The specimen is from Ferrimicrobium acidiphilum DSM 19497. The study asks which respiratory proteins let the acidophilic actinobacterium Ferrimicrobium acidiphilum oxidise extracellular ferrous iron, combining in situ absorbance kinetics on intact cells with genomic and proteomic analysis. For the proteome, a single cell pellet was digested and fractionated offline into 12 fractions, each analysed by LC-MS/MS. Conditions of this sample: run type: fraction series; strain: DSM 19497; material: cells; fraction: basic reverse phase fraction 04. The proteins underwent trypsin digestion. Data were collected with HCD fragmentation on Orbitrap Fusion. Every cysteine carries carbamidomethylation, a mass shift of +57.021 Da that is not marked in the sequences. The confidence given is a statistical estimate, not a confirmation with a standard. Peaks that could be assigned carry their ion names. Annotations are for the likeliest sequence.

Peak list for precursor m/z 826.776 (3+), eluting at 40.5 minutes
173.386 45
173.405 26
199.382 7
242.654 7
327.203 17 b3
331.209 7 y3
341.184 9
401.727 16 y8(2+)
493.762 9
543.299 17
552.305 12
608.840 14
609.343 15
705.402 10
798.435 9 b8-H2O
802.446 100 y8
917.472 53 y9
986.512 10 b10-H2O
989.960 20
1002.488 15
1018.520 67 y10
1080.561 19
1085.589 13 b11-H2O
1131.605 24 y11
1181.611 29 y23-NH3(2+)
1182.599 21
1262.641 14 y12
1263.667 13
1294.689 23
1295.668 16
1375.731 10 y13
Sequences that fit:
1. VVQVTSTTSTVLMLTDPSSTVGVR (90%)
Modifications: none
Formula: C105H184N28O38S
Calculated mass: 2477.3047 Da
Explained intensity: 55%
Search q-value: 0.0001
Measured neutral mass: 2477.306 Da